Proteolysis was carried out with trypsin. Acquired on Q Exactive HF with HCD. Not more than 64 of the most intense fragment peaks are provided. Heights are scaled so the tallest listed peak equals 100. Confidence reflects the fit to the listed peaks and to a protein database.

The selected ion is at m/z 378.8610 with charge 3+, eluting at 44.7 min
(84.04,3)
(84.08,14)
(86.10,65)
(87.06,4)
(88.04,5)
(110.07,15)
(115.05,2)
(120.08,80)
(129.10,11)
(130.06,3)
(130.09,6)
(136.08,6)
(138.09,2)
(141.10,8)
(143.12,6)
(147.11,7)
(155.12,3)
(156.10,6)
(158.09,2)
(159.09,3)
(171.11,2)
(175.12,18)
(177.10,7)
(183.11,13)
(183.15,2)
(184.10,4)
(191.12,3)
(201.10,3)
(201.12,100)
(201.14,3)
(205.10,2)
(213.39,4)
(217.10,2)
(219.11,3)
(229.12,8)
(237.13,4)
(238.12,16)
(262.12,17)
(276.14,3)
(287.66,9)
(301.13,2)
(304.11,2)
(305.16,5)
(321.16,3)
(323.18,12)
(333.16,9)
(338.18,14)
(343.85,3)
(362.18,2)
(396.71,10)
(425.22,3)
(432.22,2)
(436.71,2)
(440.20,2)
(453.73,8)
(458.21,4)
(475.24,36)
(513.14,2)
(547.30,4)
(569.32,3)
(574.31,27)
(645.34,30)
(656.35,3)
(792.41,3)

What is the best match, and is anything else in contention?
* DLGGFAVHYR (confidence 0.99)

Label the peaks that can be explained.
immonium L/I at 86.10, internal GG-CO at 87.06, a1 at 88.04, immonium H at 110.07, internal GG at 115.05, immonium F at 120.08, immonium Y at 136.08, internal LG-CO at 143.12, y1-NH3 at 158.09, internal LG at 171.11, y1 at 175.12, internal GF-CO at 177.10, internal FA-CO at 191.12, a2 at 201.12, internal GF at 205.10, internal FA at 219.11, b2 at 229.12, internal VH at 237.13, y3²⁺ at 238.12, internal GGF at 262.12, internal GFA at 276.14, y4²⁺ at 287.66, internal HY at 301.13, y2-NH3 at 321.16, y5²⁺ at 323.18, internal GGFA at 333.16, y2 at 338.18, y6²⁺ at 396.71, y7²⁺ at 425.22, y8²⁺ at 453.73, y3-NH3 at 458.21, y3 at 475.24, y4 at 574.31, y5 at 645.34, y6 at 792.41

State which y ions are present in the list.
y1, y2, y3, y4, y5, y6, y7 and y8.